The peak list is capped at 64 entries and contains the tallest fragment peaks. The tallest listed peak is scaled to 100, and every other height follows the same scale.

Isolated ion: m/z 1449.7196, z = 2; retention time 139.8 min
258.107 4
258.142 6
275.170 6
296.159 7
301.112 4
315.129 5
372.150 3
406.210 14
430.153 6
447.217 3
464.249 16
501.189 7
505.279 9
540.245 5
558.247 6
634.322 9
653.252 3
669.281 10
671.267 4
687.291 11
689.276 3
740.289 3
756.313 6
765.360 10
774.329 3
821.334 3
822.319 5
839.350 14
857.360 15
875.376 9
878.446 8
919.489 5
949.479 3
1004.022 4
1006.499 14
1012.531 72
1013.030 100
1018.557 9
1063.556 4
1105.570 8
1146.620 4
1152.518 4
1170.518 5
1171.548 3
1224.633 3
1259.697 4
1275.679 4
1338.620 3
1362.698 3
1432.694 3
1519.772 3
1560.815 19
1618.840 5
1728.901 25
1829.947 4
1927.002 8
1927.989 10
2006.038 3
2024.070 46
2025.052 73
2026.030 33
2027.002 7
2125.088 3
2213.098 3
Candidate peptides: {"SVADGQESTPPTPAPTSGIVGALMEVMQK": "high, 99%"}
Modified residues: none; Share of listed intensity explained: 70%; Backbone bonds with an ion: 20 of 28; From protein: Actin nucleation-promoting factor WASL (WASL, O00401); Organism: Homo sapiens; Precursor neutral mass: 2897.425 Da; Order not shown by the fragments: S1-A3, D4-Q6, P13-A14, P15-T16, G18-I19, Q28-K29
Annotated peaks:
258.107 4 (internal QE)
258.142 6 (b3)
275.170 6 (y2)
296.159 7 (internal TPP)
301.112 4 (internal DGQ)
315.129 5 (internal GQE)
372.150 3 (internal ADGQ)
406.210 14 (y3)
430.153 6 (internal DGQE)
447.217 3 (?)
464.249 16 (internal PPTPA)
501.189 7 (?)
505.279 9 (y4)
540.245 5 (b6-H2O)
558.247 6 (b6)
634.322 9 (y5)
653.252 3 (?)
669.281 10 (b7-H2O)
671.267 4 (?)
687.291 11 (b7)
689.276 3 (?)
740.289 3 (?)
756.313 6 (b8-H2O)
765.360 10 (y6)
774.329 3 (b8)
821.334 3 (?)
822.319 5 (?)
839.350 14 (?)
857.360 15 (b9-H2O)
875.376 9 (b9)
878.446 8 (y7)
919.489 5 (?)
949.479 3 (y8)
1004.022 4 (y20-NH3 2+)
1006.499 14 (y9)
1012.531 72 (y20 2+)
1013.030 100 (y20 2+ isotope)
1018.557 9 (?)
1063.556 4 (?)
1105.570 8 (y10)
1146.620 4 (?)
1152.518 4 (b12-H2O)
1170.518 5 (b12)
1171.548 3 (?)
1224.633 3 (?)
1259.697 4 (?)
1275.679 4 (y12)
1338.620 3 (b14)
1362.698 3 (y13)
1432.694 3 (?)
1519.772 3 (?)
1560.815 19 (y15)
1618.840 5 (?)
1728.901 25 (y17)
1829.947 4 (y18)
1927.002 8 (y19)
1927.989 10 (?)
2006.038 3 (y20-H2O)
2024.070 46 (y20)
2025.052 73 (?)
2026.030 33 (?)
2027.002 7 (?)
2125.088 3 (y21)
2213.098 3 (?)

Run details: Species in the dataset: Homo sapiens and Mus musculus. Proteins were proteolysed with trypsin. The instrument in this experiment was Q Exactive.